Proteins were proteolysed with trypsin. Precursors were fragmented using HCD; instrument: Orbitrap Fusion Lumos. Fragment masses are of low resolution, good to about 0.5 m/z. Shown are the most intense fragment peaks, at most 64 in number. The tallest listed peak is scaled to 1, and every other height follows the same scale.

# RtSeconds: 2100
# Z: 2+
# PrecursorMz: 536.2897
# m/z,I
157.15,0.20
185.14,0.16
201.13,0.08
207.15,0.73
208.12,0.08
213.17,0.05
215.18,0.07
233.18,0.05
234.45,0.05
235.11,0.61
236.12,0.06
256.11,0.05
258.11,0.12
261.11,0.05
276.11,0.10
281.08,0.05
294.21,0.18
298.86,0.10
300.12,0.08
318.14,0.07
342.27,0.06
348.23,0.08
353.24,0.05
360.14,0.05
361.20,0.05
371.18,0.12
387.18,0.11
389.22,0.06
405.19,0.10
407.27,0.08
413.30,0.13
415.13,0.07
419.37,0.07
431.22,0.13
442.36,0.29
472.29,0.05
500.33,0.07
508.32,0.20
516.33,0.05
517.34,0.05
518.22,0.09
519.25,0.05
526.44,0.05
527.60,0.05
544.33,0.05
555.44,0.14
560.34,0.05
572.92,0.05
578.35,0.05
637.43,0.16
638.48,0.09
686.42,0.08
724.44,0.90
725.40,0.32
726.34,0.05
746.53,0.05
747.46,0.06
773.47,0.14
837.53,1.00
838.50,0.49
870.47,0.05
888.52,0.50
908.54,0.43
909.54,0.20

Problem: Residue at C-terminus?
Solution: K (lysine).

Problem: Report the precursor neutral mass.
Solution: M = (m/z − 1.00728) × 2 = 1070.565 Da.

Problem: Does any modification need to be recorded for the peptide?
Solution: Modifications to report: none.

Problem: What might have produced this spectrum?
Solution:
#1 YAISETLFK 99%

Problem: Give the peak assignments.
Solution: 207.15: a2; 235.11: b2; 276.11: y2-H2O; 294.21: y2; 348.23: b3; 389.22: y3-H2O; 407.27: y3; 419.37: y7(2+); 508.32: y4; 637.43: y5; 724.44: y6; 725.40: y6 13C; 837.53: y7; 838.50: y7 13C; 908.54: y8; 909.54: y8 13C

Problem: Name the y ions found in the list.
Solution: y2, y3, y4, y5, y6, y7 and y8.

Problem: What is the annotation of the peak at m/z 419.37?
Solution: That's y7(2+) at m/z 419.37, in other words the last 7 residues (ISETLFK), charge 2+.

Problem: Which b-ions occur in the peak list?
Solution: b2 and b3.

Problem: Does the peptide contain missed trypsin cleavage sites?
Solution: No missed sites.